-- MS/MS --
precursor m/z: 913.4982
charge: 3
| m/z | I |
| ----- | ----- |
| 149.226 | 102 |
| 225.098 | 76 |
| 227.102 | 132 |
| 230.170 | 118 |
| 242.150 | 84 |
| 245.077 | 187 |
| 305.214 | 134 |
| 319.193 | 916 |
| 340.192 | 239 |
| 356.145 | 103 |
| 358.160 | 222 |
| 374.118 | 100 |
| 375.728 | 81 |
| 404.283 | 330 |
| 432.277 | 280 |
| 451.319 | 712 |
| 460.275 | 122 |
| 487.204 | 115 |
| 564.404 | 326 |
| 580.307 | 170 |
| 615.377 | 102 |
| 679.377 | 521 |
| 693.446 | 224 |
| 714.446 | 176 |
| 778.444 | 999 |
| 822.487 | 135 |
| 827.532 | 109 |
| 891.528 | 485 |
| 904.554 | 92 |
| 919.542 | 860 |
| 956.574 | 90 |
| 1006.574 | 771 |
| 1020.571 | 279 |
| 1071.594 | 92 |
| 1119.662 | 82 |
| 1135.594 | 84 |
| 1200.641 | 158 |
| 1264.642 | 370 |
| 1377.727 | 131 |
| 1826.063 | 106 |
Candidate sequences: {"[TMTpro]-QM[Oxidation]VVLEDELQNISPEELK[TMTpro]": 0.99}
PTMs: a TMTpro tag on the N-terminus, oxidation on M2 and a TMTpro tag on K18
Intensity explained: 78%
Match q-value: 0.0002
Source protein: Glia maturation factor gamma (Gmfg, Q9ERL7)
Neutral mass: 2737.473 Da
Order not fixed by the main ion series: Q1-M2, Q10-N11
Matched peaks:
  227.102 internal PE
  242.150 internal LQ
  245.077 internal ED
  305.214 whole tag
  356.145 internal PEE
  358.160 internal LED
  374.118 internal EDE
  451.319 y1
  460.275 y5^2
  487.204 internal LEDE
  564.404 y2
  580.307 b2
  615.377 b3-64
  679.377 b3
  693.446 y3
  714.446 b4-64
  778.444 b4
  822.487 y4
  827.532 b5-64
  891.528 b5
  919.542 y5
  956.574 b6-64
  1006.574 y6
  1020.571 b6
  1071.594 b7-64
  1119.662 y7
  1135.594 b7
  1200.641 b8-64
  1264.642 b8
  1377.727 b9

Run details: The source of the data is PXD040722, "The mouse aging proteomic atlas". The sample was prepared from Mus musculus. The sample: strain: C57BL/6J; genotype: wild type; mixed in run: ages 6, 15, 24 and 30 months. Digestion was done with trypsin. The instrument in this experiment was Orbitrap Fusion Lumos.